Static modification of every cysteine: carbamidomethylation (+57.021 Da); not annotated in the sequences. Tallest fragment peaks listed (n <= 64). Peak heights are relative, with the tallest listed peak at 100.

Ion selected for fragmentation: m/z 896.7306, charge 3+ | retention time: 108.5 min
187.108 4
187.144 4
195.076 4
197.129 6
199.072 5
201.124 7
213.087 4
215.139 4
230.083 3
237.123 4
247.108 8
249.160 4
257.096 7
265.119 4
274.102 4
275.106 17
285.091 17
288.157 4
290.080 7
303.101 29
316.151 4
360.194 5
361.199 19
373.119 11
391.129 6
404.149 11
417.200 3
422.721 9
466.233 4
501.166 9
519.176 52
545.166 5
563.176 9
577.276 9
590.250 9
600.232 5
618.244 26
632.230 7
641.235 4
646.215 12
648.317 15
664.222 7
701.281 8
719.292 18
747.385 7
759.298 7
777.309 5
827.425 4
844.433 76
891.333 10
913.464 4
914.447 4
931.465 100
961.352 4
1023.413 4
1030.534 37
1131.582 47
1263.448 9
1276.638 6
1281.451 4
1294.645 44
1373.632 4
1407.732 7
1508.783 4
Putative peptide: (ac)-METDVTGDCETLYTVSPVASEWR (80%)
Measured neutral mass: 2687.170 Da
Matched peaks:
| m/z | ion |
|---|---|
| 187.108 | internal VS |
| 187.144 | internal TL-CO |
| 197.129 | internal PV |
| 201.124 | internal VT |
| 215.139 | internal TL |
| 237.123 | internal YT-CO |
| 247.108 | internal YT-H2O |
| 265.119 | internal YT |
| 274.102 | internal TGD |
| 275.106 | a2 |
| 285.091 | b2-H2O |
| 288.157 | internal TVS |
| 290.080 | internal CE |
| 303.101 | b2 |
| 316.151 | internal TDV |
| 361.199 | y2 |
| 373.119 | internal CET-H2O |
| 391.129 | internal CET |
| 404.149 | b3 |
| 417.200 | internal TDVT |
| 422.721 | y7 2+ |
| 466.233 | y8 2+ |
| 501.166 | b4-H2O |
| 519.176 | b4 |
| 577.276 | y4 |
| 590.250 | a5 |
| 600.232 | b5-H2O |
| 618.244 | b5 |
| 648.317 | y5 |
| 701.281 | b6-H2O |
| 719.292 | b6 |
| 747.385 | y6 |
| 844.433 | y7 |
| 891.333 | b8 |
| 913.464 | y8-H2O |
| 914.447 | y8-NH3 |
| 931.465 | y8 |
| 1030.534 | y9 |
| 1131.582 | y10 |
| 1263.448 | b11-H2O |
| 1276.638 | y11-H2O |
| 1281.451 | b11 |
| 1294.645 | y11 |
| 1407.732 | y12 |
| 1508.783 | y13 |

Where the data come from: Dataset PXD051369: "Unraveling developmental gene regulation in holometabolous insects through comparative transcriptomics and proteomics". The sample was obtained from Bombyx mori. Sample details: material: whole animal; time: egg, freshly laid (white); stage: egg. Protease used: trypsin. Instrument and fragmentation method: Orbitrap Exploris 480, HCD.